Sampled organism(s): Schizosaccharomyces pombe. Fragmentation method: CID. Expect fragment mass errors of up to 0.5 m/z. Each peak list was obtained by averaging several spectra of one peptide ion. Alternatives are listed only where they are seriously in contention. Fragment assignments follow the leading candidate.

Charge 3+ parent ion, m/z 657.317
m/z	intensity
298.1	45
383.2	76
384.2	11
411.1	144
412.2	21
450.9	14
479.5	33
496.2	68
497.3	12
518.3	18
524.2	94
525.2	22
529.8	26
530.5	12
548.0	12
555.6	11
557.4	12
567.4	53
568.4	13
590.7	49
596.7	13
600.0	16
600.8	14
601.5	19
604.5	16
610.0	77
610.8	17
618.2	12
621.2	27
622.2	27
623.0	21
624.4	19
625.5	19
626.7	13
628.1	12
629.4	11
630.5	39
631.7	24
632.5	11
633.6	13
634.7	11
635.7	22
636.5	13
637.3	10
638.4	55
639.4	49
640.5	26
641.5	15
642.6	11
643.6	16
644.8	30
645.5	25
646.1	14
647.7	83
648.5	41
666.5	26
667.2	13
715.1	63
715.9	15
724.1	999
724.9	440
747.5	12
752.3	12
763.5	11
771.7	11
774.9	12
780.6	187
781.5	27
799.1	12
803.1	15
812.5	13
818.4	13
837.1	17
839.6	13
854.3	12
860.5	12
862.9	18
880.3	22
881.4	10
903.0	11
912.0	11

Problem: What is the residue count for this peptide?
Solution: The peptide is 18 residues long.

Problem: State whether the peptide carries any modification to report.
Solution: Yes, it bears cyclised carbamidomethylation on C1 and carbamidomethylation on C8.

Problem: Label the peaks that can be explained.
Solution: 724.1 [y13²⁺]; 780.6 [y14²⁺]; 411.1 [b4]; 524.2 [b5]; 567.4 [y5]; 298.1 [b3]; 479.5 [y9²⁺]; 529.8 [y10²⁺]; 525.2 [b5 M+1]; 412.2 [b4 M+1]; 568.4 [y5 M+1]

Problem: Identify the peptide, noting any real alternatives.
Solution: C[Pyro-carbamidomethyl]GPLIDLC[Carbamidomethyl]TGPHVPHTGR
Conf.: confident

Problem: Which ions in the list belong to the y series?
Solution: y5, y9, y10, y13 and y14.

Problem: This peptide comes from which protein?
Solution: Threonine--tRNA ligase, cytoplasmic (ths1, P87144), residues 222 to 239.

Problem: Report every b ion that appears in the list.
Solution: b3, b4 and b5.